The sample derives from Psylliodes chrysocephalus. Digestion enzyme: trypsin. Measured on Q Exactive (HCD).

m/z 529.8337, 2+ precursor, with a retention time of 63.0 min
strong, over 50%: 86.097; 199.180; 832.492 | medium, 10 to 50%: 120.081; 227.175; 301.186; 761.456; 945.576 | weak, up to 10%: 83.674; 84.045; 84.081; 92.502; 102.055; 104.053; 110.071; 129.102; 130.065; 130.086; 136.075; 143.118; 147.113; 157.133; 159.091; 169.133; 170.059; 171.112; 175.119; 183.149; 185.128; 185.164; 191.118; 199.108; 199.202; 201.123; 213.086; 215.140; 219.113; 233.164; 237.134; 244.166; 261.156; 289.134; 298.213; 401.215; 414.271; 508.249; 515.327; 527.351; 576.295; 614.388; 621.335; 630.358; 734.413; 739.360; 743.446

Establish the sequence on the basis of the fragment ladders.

The precursor ion at m/z 529.8337 carries charge 2+, so its neutral mass is 1057.653 Da.

We read the y series from the C-terminus, starting from water plus a proton (19.018):
y1 147.113: +128.095 = K
y2 244.166: +97.053 = P
y3 301.186: +57.020 = G
y4 414.271: +113.085 = L/I
y5 527.351: +113.080 = L/I
y6 614.388: +87.037 = S
y7 761.456: +147.068 = F
y8 832.492: +71.036 = A
y9 945.576: +113.084 = L/I
Between the last y ion and the whole peptide (MH+): 113.08 = L/I

b ions read from the N-terminal end; the starting point is a proton (1.007):
b2 227.175: +226.168 = a mass that would fit L/I + L/I
b3 298.213: +71.038 = A

The sequence assigned to this spectrum is ILAFSLLGPK, and its computed mass is 1057.654 Da. Caveat: nothing in these steps tells L from I.

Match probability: 0.99
Annotated peaks:
84.081 imm(K-NH3)
86.097 imm(L/I)
120.081 imm(F)
129.102 y1-H2O
130.086 y1-NH3
143.118 int LG-CO
147.113 y1
157.133 int LA-CO
171.112 int LG
185.128 int LA
191.118 int AF-CO
199.180 a2
201.123 int SL
219.113 int AF
227.175 b2
244.166 y2
298.213 b3
301.186 y3
414.271 y4
527.351 y5
614.388 y6
743.446 y7-H2O
761.456 y7
832.492 y8
945.576 y9